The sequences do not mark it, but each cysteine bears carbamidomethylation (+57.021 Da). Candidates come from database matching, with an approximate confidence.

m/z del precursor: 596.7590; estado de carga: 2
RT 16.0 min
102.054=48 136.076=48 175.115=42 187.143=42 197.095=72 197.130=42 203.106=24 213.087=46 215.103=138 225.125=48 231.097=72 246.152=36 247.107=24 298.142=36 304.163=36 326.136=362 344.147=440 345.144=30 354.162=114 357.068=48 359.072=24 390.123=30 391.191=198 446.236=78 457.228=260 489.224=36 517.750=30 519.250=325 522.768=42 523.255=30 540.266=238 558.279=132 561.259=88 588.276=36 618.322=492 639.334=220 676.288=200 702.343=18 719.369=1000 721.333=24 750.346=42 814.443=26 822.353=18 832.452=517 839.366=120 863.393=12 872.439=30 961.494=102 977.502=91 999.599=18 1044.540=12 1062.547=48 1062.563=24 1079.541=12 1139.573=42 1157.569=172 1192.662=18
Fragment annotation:
y2 +AR	246.152
y4 +AE	446.236
y5 +D	561.259
y6 +D	676.288
y7 +Y	839.366
b2 +(-17.03)-QI	225.125
b3 +E	354.162
a2	197.130
imm(E)	102.054
imm(Y)	136.076
Sequence: (-17.03)-QIEYDDAEAR
Confidence: good, 90%
Mods: cyclisation to pyroglutamate on the N-terminus | Molecular formula: C50H73N13O21 | Mass error: -0.8 ppm | Share of listed intensity explained: 13% | Cleavages seen: 6 of 9 | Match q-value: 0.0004

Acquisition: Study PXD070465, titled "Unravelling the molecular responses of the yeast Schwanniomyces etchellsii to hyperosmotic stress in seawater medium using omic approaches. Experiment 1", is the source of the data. Conditions of this sample: organism: Schwanniomyces etchellsii; strain: CECT 11406; material: yeast cells. Proteins were cut into peptides with trypsin. Instrument of acquisition: TripleTOF 6600+.